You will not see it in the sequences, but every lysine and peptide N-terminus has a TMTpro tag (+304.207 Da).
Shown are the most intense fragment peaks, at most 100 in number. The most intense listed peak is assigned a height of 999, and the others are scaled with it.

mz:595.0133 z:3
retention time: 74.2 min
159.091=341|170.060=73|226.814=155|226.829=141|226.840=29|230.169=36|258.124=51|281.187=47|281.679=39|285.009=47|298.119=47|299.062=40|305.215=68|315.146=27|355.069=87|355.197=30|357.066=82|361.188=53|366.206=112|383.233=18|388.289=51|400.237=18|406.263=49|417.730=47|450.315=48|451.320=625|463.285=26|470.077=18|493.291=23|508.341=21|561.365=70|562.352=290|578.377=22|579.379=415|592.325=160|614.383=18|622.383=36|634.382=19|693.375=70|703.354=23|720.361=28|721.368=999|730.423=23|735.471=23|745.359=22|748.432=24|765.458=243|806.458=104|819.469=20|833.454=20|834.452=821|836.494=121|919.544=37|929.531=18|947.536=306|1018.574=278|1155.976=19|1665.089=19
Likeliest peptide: TGEELLAWQK, high, 99%
Modified residues: only the fixed ones
Monoisotopic mass: 1782.0173 Da
Precursor mass error: +0.4 ppm
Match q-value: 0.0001
Residues whose order the peaks leave open: none
Ions assigned: 451.320 y1, 579.379 y2, 765.458 y3, 383.233 y3++, 836.494 y4, 406.263 b1, 463.285 b2, 592.325 b3, 721.368 b4, 834.452 b5, 947.536 b6, 1018.574 b7, 561.365 y2-H2O, 562.352 y2-NH3, 281.679 y2-NH3++, 748.432 y3-NH3, 819.469 y4-NH3, 703.354 b4-H2O, 929.531 b6-H2O, 693.375 a4, 806.458 a5, 919.544 a6, 258.124 int AW, 315.146 int WQ, 159.091 immonium W, 305.215 cleaved tag

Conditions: The peptides result from digestion with trypsin. Spectra were acquired on Orbitrap Fusion Lumos.